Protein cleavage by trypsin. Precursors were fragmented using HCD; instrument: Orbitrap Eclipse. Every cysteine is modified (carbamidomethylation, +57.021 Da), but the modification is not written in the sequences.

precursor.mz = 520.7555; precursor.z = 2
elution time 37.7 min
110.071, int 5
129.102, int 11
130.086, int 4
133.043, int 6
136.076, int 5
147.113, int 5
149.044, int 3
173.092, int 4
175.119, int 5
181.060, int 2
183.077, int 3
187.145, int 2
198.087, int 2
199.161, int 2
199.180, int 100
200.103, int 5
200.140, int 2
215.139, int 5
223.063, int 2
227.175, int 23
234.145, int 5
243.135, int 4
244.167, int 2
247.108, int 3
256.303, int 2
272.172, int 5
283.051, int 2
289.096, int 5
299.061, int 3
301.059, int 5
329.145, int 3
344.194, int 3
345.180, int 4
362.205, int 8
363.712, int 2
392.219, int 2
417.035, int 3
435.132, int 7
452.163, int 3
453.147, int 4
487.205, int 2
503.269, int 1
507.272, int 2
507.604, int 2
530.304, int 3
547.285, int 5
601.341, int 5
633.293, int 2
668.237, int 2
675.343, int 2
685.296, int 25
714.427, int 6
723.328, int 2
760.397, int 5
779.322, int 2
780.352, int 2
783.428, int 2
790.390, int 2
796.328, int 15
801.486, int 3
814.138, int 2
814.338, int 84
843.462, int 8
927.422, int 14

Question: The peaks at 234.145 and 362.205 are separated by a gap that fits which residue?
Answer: The gap comes to 128.060. The residue that fits is glutamine (Q), residue mass 128.059.

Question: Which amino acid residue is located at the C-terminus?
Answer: Lysine [K].

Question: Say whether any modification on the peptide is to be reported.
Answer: Modifications to report: none.

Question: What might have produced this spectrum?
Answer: LIEYCQSK - 99%

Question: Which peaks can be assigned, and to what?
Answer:
147.113 → y1
234.145 → y2
362.205 → y3
685.296 → y5
814.338 → y6
927.422 → y7
227.175 → b2
129.102 → y1-H2O
130.086 → y1-NH3
344.194 → y3-H2O
345.180 → y3-NH3
796.328 → y6-H2O
199.180 → a2
215.139 → int. IE-CO
243.135 → int. IE
289.096 → int. CQ
133.043 → imm. C(cam)
136.076 → imm. Y